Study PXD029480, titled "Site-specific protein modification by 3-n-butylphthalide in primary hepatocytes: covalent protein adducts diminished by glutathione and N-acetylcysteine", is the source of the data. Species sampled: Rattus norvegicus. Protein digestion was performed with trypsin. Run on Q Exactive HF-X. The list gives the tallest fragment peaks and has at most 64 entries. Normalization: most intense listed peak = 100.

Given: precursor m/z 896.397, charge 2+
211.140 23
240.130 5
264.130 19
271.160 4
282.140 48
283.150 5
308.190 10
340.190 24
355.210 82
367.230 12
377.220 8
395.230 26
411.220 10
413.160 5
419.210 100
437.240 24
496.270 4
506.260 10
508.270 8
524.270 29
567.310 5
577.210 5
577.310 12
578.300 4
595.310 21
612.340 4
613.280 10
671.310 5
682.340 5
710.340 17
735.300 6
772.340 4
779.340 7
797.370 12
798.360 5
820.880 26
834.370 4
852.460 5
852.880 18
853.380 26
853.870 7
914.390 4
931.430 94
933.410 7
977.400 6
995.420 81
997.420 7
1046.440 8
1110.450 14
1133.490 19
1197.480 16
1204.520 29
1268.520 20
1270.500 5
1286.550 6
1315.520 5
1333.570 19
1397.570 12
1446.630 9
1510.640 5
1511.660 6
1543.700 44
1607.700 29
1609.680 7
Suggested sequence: SPPLEASDPYSNDPM[Oxidation]R
Probability: 0.90
Also possible: SPPLEASDPYSNDP[Oxidation]MR [0.10]
Too few site-determining ions to place the modification firmly.
Formula: C75H114N20O29S
Explained intensity: 79%
Bond coverage: 10 of 15
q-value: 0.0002
Organism: Rattus norvegicus
Observed mass: 1790.779 Da
Specificity: one end was not made by the enzyme
Stretches of unproven order: P9-Y10, S11-D13, P14-R16
Explained peaks (top candidate):
264.13 b3-H2O
282.14 b3
355.21 y3-CH4SO
377.22 b4-H2O
395.23 b4
411.22 int PLEA
419.21 y3
437.24 int PPLE
506.26 b5-H2O
524.27 b5
567.31 a6
595.31 b6
613.28 int PLEASD
671.31 y6-CH4SO
682.34 b7
735.30 y6
797.37 b8
820.88 y15-CH4SO++
834.37 y7-CH4SO
852.88 y15++
853.38 y15++ iso1
931.43 y8-CH4SO
977.40 y8-H2O
995.42 y8
1110.45 y9
1133.49 y10-CH4SO
1197.48 y10
1204.52 y11-CH4SO
1268.52 y11
1333.57 y12-CH4SO
1397.57 y12
1510.64 y13
1543.70 y14-CH4SO
1607.70 y14